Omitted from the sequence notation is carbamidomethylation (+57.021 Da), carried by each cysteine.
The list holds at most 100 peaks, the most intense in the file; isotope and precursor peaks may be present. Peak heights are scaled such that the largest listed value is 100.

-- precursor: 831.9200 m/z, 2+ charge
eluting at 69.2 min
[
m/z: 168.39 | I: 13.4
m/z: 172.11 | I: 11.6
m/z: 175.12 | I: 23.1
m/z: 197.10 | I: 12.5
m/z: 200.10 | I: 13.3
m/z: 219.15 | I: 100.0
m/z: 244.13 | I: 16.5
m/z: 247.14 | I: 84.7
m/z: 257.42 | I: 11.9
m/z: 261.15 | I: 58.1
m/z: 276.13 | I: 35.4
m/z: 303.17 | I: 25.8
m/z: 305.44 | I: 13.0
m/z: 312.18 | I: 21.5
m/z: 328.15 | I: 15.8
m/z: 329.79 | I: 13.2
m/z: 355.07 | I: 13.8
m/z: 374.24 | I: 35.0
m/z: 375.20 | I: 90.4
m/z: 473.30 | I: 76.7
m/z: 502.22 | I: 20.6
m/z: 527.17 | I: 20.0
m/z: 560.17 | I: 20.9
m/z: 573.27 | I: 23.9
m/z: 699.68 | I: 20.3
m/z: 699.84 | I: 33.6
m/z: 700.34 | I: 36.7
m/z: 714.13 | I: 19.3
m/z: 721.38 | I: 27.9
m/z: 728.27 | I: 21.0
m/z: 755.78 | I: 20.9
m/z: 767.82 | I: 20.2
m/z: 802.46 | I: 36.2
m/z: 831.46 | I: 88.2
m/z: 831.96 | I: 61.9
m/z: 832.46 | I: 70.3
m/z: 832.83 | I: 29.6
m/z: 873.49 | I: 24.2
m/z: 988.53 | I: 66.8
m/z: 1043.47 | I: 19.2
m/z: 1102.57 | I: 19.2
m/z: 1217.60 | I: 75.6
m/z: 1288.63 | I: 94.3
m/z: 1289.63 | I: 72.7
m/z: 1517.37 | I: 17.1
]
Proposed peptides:
* VFQAN(+0.98)NDATEVVLNK (prob. 0.95)
Molecular formula: C72H115N19O26
Calculated monoisotopic mass: 1661.8261 Da
Share of listed intensity explained: 60%
Cleavages seen: 10 of 14
Source protein: Neuropilin-2 (NRP2, O60462)
Protein positions: 383-397
Species: Homo sapiens
Observed mass: 1661.825 Da
Stretches of unproven order: V1-F2, T9-V11, N14-K15
Labelled peaks: 172.11 (QA-CO internal), 200.10 (QA internal), 219.15 (a2), 244.13 (y2-NH3), 247.14 (b2), 261.15 (y2), 276.13 (FQ internal), 374.24 (y3), 375.20 (b3), 473.30 (y4), 699.84 (y13-H2O++), 700.34 (y13-NH3++), 802.46 (y7), 873.49 (y8), 988.53 (y9), 1102.57 (y10), 1217.60 (y11), 1288.63 (y12), 1289.63 (y12 iso1)

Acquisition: The sample material stems from Homo sapiens. The sample: material: monocyte culture supernatant (secretome); method: SDS-PAGE in-gel digest, nanoLC-MS/MS Q Exactive HCD, label-free. The digestion used trypsin. Fragmentation = HCD.